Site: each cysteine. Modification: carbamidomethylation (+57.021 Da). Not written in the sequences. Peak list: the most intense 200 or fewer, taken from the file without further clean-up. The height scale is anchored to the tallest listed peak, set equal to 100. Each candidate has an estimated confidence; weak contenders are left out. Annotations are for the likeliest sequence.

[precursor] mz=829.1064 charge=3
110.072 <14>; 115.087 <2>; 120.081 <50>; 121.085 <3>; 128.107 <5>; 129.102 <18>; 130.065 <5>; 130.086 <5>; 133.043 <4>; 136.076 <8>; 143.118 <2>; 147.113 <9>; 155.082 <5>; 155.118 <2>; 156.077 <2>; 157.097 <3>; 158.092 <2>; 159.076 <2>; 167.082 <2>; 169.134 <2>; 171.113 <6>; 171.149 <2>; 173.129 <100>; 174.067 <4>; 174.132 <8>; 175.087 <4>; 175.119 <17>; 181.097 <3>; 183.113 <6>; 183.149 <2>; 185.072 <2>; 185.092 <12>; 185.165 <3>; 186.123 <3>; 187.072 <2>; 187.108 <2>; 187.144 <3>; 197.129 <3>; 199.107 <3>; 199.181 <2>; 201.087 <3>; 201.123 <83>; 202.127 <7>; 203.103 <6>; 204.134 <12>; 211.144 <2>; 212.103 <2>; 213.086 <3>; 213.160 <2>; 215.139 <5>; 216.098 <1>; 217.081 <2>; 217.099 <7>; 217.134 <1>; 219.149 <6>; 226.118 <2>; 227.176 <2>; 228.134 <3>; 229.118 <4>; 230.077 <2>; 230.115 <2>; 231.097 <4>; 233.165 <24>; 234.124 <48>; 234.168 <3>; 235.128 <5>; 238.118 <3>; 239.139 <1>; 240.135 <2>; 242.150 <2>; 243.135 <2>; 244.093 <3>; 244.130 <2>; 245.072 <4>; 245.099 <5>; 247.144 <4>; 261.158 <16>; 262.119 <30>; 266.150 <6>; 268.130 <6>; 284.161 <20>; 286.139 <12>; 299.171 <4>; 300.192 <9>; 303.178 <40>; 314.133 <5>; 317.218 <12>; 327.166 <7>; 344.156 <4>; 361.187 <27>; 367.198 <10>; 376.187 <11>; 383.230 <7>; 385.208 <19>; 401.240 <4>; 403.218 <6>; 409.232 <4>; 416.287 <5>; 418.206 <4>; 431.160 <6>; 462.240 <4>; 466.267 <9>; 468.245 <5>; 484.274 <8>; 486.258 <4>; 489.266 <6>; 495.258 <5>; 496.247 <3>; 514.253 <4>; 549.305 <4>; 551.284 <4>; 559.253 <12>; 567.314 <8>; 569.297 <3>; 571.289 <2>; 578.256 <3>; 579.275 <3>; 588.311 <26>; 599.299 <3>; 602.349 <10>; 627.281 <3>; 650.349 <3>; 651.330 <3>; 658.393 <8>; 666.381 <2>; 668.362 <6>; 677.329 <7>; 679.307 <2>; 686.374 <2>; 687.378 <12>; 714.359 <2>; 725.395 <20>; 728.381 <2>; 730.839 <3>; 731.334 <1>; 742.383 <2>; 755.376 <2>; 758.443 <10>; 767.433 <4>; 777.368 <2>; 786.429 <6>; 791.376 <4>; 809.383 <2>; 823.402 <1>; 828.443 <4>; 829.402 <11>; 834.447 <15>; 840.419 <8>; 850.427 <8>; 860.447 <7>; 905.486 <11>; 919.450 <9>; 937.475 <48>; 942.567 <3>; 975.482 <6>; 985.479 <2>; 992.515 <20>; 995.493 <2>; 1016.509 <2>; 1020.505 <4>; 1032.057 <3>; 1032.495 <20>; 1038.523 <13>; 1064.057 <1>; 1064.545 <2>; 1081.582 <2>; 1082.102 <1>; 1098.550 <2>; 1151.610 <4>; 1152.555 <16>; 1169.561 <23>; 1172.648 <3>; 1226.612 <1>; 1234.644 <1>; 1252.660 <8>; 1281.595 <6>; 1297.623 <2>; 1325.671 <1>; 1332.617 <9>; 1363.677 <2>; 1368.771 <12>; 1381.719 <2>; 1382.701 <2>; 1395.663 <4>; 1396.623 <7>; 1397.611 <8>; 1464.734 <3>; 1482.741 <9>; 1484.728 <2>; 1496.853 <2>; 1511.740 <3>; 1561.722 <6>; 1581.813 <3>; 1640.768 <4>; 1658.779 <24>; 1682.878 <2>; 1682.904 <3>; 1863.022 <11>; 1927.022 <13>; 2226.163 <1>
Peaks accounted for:
110.072	immonium H
129.102	y1-H2O
130.086	y1-NH3
147.113	y1
173.129	a2
174.132	a2+i
183.113	b2-H2O
201.123	b2
202.127	b2+i
244.130	y2-NH3
261.158	y2
300.192	b3
314.133	internal-TPN(+0.98)
383.230	b4-H2O
401.240	b4
403.218	internal-VTTT
484.274	b5-H2O
489.266	y4
578.256	internal-PN(+0.98)HVE
677.329	internal-PN(+0.98)HVEV
725.395	y6
823.402	y7-NH3
840.419	y7
937.475	y8
992.515	y18(2+)
1020.505	y9-H2O
1038.523	y9
1151.610	y10
1234.644	y11-H2O
1252.660	y11
1363.677	y12-H2O
1464.734	y13-H2O
1482.741	y13
1581.813	y14
Plausible peptides:
* TVVTTTVTTVTETLTPN(+0.98)HVEVNK (99%)
Molecular formula: C107H181N27O40
Calculated monoisotopic mass: 2484.2959 Da
Precursor error: +0.6 ppm
Share of listed intensity explained: 31%
Bond coverage: 15 of 22
Neutral mass: 2484.297 Da

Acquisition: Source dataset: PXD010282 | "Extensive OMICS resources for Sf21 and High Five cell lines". Species in the dataset: Spodoptera frugiperda and Trichoplusia ni. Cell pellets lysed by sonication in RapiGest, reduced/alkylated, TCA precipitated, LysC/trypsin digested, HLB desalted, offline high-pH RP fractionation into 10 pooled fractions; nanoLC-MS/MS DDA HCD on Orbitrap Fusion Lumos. Experimental condition: strain: Sf21; material: cells; extract: tryptic peptides, high pH reversed-phase prefractionated; method: MaxQuant Andromeda peak list, HCD FTMS. Enzyme: trypsin. Fragment peaks have been charge-reduced to 1+ wherever their charge could be determined.